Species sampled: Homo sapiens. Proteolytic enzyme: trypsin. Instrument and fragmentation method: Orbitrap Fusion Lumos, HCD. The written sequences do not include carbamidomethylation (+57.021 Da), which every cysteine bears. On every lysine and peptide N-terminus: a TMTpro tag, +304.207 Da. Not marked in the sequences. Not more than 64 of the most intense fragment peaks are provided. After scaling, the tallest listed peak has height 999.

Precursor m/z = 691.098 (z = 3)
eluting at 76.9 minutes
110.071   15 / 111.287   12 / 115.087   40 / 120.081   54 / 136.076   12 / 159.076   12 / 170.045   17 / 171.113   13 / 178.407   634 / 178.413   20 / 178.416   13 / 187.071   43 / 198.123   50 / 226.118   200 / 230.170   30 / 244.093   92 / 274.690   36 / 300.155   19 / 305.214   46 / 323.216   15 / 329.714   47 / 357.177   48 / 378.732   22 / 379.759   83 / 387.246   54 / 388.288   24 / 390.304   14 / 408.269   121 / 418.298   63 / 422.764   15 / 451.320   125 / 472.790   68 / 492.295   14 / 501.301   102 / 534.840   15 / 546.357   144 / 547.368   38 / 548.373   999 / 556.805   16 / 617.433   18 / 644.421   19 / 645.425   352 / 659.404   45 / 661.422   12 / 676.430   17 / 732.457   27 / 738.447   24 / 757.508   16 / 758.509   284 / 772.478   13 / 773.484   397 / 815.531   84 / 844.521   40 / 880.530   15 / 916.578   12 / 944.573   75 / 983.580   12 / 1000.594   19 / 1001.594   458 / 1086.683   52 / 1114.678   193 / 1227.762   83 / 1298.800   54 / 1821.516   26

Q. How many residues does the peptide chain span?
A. A total of 10 residues.

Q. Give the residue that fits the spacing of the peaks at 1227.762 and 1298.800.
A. A difference of 71.038 is observed; it matches alanine (A), residue mass 71.037.

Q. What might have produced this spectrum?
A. LARQAQSKEK
Confidence in the match: 0.85
Lower-ranked matches: none of these (prob. 0.15)

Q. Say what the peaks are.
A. 323.216 b3++; 378.732 b4-NH3++; 387.246 b4++; 390.304 a1; 418.298 b1; 422.764 b5++; 451.320 y1; 617.433 a3; 645.425 b3; 773.484 b4; 844.521 b5; 1227.762 y5; 1298.800 y6

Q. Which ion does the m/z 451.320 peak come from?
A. The peak at m/z 451.320 belongs to y1, i.e. the last residue (K), charge 1+.

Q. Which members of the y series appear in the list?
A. y1, y5 and y6.

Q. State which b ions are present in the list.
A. b1, b3, b4 and b5.